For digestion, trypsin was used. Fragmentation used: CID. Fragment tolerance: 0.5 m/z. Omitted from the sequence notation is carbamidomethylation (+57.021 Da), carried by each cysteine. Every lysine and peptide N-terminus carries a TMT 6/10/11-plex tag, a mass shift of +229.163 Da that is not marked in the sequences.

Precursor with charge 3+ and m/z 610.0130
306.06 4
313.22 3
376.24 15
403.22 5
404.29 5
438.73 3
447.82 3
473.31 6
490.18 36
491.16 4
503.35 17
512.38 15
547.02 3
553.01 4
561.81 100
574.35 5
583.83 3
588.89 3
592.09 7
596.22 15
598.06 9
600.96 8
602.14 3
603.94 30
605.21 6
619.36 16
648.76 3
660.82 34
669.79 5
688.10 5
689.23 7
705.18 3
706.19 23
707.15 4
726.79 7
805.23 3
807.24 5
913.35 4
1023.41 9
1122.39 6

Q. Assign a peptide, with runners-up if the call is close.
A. FAVFLSEVSENK
Reliability: confident

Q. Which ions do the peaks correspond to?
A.
  376.24 y1
  403.22 y5(2+)
  438.73 b6-H2O(2+)
  447.82 b6(2+)
  490.18 y2
  491.16 y2 13C
  503.35 b7-H2O(2+)
  512.38 b7(2+)
  547.02 b3
  561.81 b8(2+)
  596.22 b9-H2O(2+)
  603.94 prec-H2O(3+)
  605.21 b9(2+)
  619.36 y3
  660.82 b10-H2O(2+)
  669.79 b10(2+)
  689.23 y4-NH3
  706.19 y4
  707.15 y4 13C
  805.23 y5
  807.24 b5
  1023.41 b7
  1122.39 b8

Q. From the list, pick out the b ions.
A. b3, b5, b6, b7, b8, b9 and b10.

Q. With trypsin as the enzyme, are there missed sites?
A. Count: 0.

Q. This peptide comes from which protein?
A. Volume-regulated anion channel subunit LRRC8A (Lrrc8a, Q80WG5), residues 390 to 401; number of other genes with the same peptide: 1.

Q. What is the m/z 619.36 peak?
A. The ion observed at m/z 619.36 is y3. It represents the last 3 residues (ENK), charge 1+.